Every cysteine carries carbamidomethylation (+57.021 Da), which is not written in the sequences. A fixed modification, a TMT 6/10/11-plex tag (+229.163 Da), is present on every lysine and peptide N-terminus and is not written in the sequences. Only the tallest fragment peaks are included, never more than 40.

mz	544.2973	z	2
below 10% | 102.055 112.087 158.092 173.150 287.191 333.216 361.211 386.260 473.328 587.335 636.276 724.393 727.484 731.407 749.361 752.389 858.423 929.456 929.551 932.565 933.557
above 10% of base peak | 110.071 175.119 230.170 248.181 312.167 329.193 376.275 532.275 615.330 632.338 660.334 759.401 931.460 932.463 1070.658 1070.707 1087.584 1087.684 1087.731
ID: GMNQVPGR
Confidence: 0.98
Also possible: none found
Error: -0.6 ppm
Share of listed intensity explained: 46%
Bond coverage: 5 of 7
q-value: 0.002
Source protein: WD repeat-containing protein 91 (WDR91, A4D1P6)
Protein positions: 534-541
Organism: Homo sapiens
Neutral mass: 1086.580 Da
Order not shown by the fragments: M2-N3, P6-G7
Ion assignments: imm. R-NH3 at 112.09, y1-NH3 at 158.09, y1 at 175.12, intact tag at 230.17, b1 at 287.19, y3-NH3 at 312.17, y3 at 329.19, b3 at 532.28, a4 at 632.34, b4 at 660.33, a5 at 731.41, b5 at 759.40, precursor at 1087.58

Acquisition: Sample organism: Homo sapiens. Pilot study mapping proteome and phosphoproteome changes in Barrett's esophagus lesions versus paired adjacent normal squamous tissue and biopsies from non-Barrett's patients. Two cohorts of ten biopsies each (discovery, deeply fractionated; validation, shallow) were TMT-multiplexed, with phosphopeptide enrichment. Recorded for this sample: material: esophageal biopsy; multiplexed: Barrett's esophagus, paired adjacent normal and non-Barrett's control biopsies. Protein cleavage by trypsin. The experiment used Q Exactive HF-X as its mass spectrometer. Processing: isotope clusters collapsed and converted to charge 1; other peaks left as measured.